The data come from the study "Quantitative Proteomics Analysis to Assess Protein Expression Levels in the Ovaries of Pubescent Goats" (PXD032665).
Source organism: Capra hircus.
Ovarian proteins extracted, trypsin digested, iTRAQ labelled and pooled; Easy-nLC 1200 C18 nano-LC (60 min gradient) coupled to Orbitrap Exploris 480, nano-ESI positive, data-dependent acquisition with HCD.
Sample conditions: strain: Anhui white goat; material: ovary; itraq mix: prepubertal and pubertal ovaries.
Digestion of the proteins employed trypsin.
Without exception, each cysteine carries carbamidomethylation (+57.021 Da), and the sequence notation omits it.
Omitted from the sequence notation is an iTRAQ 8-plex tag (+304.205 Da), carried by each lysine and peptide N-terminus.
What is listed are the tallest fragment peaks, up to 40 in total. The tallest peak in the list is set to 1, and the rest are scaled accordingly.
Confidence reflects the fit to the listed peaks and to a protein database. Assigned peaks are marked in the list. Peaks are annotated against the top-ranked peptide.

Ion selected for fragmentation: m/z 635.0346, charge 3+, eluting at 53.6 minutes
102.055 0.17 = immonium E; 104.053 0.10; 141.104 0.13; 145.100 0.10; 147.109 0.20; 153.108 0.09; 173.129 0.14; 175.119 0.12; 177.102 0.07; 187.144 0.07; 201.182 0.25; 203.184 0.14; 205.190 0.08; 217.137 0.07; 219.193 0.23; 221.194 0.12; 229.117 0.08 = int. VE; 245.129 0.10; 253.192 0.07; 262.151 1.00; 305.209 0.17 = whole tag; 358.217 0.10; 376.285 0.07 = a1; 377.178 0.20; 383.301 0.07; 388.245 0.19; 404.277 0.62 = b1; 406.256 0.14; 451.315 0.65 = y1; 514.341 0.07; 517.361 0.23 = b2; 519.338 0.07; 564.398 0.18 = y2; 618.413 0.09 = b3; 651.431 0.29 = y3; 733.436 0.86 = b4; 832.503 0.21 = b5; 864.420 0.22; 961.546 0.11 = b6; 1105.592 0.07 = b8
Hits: {"VLTDVESGFSLK": "99%"}
Molecular formula: C72[13C]14H143N19[15N]2O26
Theoretical neutral mass: 1902.0924 Da
Explained intensity: 48%
Backbone bonds with an ion: 10 of 11
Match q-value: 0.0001
Order not fixed by the main ion series: S7-G8